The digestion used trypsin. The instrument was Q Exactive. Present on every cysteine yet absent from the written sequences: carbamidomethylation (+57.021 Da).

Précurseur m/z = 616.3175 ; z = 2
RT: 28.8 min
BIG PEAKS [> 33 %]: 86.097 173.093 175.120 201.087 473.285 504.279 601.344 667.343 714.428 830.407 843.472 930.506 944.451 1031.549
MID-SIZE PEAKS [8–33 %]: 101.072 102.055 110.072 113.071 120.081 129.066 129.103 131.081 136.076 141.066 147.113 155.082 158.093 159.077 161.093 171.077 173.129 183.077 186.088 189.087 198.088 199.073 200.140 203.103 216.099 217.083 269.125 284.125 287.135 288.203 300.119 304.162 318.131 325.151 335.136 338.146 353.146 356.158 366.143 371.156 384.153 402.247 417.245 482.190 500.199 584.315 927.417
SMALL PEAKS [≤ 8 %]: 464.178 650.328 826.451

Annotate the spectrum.
86.097: imm L/I; 101.072: imm Q; 102.055: a1; 158.093: y1-NH3; 161.093: internal TS-CO; 171.077: internal TS-H2O; 173.093: a2; 175.120: y1; 183.077: b2-H2O; 186.088: internal AN; 189.087: internal TS; 199.073: internal SE-H2O; 201.087: b2; 217.083: internal SE; 284.125: b3-H2O; 288.203: y2; 300.119: internal TSE-H2O; 318.131: internal TSE; 371.156: b4-H2O; 402.247: y3; 473.285: y4; 500.199: b5-H2O; 584.315: y5-NH3; 601.344: y5; 714.428: y6; 826.451: y7-NH3; 843.472: y7; 927.417: b9-NH3; 930.506: y8; 1031.549: y9

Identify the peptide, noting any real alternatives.
EATSELQANLR (prob. 99%)

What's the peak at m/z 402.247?
Assignment for m/z 402.247: y3, i.e. the last 3 residues (NLR), charge 1+.

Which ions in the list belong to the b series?
b2.

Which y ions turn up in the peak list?
y1, y2, y3, y4, y5, y6, y7, y8 and y9.

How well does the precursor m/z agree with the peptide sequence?
0.0 ppm, based on a calculated m/z of 616.3175.